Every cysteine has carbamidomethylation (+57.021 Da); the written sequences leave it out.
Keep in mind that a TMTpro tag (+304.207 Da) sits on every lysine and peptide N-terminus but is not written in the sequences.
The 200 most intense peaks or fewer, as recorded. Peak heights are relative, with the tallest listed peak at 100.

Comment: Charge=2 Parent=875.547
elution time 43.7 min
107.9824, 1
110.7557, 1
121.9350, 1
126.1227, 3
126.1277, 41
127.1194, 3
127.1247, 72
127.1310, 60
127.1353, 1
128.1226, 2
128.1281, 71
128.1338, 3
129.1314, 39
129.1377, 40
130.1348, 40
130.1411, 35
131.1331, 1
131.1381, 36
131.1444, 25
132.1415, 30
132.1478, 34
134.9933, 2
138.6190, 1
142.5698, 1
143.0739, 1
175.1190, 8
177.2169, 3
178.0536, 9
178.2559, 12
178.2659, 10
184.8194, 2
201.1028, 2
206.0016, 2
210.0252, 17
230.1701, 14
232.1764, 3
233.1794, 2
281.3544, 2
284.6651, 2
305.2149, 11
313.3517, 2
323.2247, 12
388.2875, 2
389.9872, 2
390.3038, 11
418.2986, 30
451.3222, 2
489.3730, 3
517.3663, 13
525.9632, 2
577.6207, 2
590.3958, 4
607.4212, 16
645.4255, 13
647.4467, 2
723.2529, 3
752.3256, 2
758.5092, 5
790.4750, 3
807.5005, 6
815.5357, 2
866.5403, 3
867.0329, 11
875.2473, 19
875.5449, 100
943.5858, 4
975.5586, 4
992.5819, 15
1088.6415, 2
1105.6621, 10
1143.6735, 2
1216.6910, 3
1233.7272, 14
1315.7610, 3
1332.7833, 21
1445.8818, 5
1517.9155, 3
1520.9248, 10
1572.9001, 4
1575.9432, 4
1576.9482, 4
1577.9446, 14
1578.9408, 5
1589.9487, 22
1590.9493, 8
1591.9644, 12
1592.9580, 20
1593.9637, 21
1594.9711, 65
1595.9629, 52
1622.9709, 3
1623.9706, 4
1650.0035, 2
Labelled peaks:
tag reporter: 126.1227
tag reporter: 126.1277
tag reporter: 127.1194
tag reporter: 127.1247
tag reporter: 127.1310
tag reporter: 127.1353
tag reporter: 128.1226
tag reporter: 128.1281
tag reporter: 128.1338
tag reporter: 129.1314
tag reporter: 129.1377
tag reporter: 130.1348
tag reporter: 130.1411
tag reporter: 131.1331
tag reporter: 131.1381
tag reporter: 131.1444
tag reporter: 132.1415
tag reporter: 132.1478
y1: 175.1190
cleaved tag: 305.2149
a1: 390.3038
b1: 418.2986
a2: 489.3730
b2: 517.3663
y2-NH3: 590.3958
y2: 607.4212
b3: 645.4255
b4: 758.5092
y4-NH3: 790.4750
y4: 807.5005
b5: 815.5357
parent-H2O^2+: 866.5403
parent-NH3^2+: 867.0329
parent^2+: 875.5449
b6: 943.5858
y6-NH3: 975.5586
y6: 992.5819
y7-NH3: 1088.6415
y7: 1105.6621
b8: 1143.6735
y8-NH3: 1216.6910
y8: 1233.7272
y9-NH3: 1315.7610
y9: 1332.7833
Rank 1: LVQLGQAEKR
Reliability: secure
Other contenders: none close
Modifications: only the fixed ones | Elemental formula: C65[13C]14H138N18[15N]4O21 | Intensity explained: 68% | Cleavages seen: 8 of 9 | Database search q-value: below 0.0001 | Taxon: Mus musculus | Precursor neutral mass: 1749.079 Da

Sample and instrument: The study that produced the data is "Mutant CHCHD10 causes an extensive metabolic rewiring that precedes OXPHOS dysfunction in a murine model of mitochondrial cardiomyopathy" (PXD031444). Species: Mus musculus. Sample details: material: heart. Cleaved with trypsin. Acquired on Orbitrap Fusion Lumos with HCD.